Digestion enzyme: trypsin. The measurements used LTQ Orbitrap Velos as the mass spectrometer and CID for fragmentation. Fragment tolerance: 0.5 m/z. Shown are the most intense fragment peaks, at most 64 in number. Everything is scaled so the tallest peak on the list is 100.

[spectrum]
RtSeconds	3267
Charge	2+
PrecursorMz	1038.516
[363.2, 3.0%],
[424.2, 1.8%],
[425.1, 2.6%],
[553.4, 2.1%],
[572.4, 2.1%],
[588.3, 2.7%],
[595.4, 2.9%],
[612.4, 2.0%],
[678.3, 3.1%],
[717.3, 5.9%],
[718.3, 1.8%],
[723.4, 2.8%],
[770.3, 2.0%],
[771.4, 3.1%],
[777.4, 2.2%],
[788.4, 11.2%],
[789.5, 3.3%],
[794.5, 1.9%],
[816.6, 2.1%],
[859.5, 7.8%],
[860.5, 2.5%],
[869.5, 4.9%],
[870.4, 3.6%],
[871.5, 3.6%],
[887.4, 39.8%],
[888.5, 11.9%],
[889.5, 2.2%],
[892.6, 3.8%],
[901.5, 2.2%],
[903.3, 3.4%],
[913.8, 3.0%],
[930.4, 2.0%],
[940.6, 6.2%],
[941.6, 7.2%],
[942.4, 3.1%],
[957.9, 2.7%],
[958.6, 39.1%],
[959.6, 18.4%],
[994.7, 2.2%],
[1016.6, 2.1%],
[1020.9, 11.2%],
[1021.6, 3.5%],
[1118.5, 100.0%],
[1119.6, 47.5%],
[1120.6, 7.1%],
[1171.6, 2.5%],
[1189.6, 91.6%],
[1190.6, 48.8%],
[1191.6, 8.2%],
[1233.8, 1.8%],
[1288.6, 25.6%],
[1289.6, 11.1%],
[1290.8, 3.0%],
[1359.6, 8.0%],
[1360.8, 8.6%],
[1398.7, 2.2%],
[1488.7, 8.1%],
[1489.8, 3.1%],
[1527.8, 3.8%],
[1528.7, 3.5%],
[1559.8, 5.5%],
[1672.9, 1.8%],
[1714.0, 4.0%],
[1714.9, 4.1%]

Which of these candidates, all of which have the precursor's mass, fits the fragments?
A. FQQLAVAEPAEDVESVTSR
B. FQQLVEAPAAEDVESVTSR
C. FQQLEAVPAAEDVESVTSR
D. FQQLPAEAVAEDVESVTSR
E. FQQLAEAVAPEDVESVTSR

E = FQQLAEAVAPEDVESVTSR.

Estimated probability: 0.99
What each peak is: 363.2 (y3), 588.3 (b5), 595.4 (y11 2+), 678.3 (y6), 717.3 (b6), 718.3 (b6 13C), 770.3 (b7-H2O), 771.4 (b7-NH3), 777.4 (y7), 788.4 (b7), 789.5 (b7 13C), 859.5 (a8), 869.5 (b8-H2O), 887.4 (b8), 888.5 (b8 13C), 940.6 (b9-H2O), 941.6 (b9-NH3), 942.4 (b9-NH3 13C), 958.6 (b9), 959.6 (b9 13C), 1118.5 (y10), 1119.6 (y10 13C), 1171.6 (y11-H2O), 1189.6 (y11), 1190.6 (y11 13C), 1288.6 (y12), 1289.6 (y12 13C), 1359.6 (y13), 1360.8 (y13 13C), 1398.7 (b13), 1488.7 (y14), 1489.8 (y14 13C), 1527.8 (b14), 1528.7 (b14 13C), 1559.8 (y15), 1672.9 (y16), 1714.0 (b16), 1714.9 (b16 13C)